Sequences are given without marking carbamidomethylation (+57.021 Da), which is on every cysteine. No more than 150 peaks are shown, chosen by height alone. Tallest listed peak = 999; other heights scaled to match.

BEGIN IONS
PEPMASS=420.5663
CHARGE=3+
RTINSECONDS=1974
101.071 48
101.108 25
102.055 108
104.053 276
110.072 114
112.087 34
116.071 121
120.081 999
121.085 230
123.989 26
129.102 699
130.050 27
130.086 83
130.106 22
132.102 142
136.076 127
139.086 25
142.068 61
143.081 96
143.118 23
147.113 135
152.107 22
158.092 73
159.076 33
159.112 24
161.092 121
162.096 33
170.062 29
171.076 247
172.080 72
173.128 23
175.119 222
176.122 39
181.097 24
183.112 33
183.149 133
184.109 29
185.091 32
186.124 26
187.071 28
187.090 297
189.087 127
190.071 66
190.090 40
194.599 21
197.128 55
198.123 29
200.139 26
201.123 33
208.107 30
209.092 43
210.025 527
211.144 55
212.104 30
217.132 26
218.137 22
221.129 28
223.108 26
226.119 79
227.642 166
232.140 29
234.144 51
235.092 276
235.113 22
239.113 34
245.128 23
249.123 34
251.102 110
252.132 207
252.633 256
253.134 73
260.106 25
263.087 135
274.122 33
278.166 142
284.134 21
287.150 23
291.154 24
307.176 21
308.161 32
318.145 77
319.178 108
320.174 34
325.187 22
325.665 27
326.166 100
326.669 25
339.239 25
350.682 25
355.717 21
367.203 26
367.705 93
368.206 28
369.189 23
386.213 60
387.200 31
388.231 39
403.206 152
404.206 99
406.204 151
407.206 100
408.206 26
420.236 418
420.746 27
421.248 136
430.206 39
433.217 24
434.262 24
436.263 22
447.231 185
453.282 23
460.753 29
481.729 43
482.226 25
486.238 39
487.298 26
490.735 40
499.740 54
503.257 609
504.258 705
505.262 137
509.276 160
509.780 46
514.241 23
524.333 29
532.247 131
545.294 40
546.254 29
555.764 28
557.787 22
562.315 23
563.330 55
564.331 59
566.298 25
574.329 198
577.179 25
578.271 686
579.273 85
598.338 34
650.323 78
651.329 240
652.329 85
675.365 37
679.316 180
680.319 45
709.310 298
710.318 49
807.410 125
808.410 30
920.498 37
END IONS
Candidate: KNPIKFEGGNR - near certain, 99%
Mods: none
Elemental formula: C55H90N18O16
Theoretical neutral mass: 1258.6782 Da
Mass error: -0.9 ppm
Matched intensity: 19%
Protein: Protein disulfide-isomerase A4 (Pdia4, P08003)
Protein positions: 605-615
Species: Mus musculus
Order not shown by the fragments: G8-N10
Marked peaks:
- a1+, 101.108
- immonium E, 102.055
- immonium R-NH3, 112.087
- immonium F, 120.081
- immonium F M+1, 121.085
- y1-NH3+, 158.092
- y1+, 175.119
- y1+ M+1, 176.122
- b2-NH3+, 226.119
- b6-H2O++, 355.717
- y4+, 403.206
- b4+, 453.282
- y8++, 460.753
- y9++, 509.276
- y9++ M+1, 509.780
- y5-H2O+, 514.241
- y5+, 532.247
- y10-NH3++, 557.787
- y10++, 566.298
- y6+, 679.316
- y6+ M+1, 680.319
- y7+, 807.410
- y7+ M+1, 808.410
- y8+, 920.498

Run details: Organism: Mus musculus. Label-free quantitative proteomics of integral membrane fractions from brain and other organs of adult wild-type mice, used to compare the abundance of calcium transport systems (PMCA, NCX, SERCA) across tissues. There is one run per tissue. The digestion used trypsin.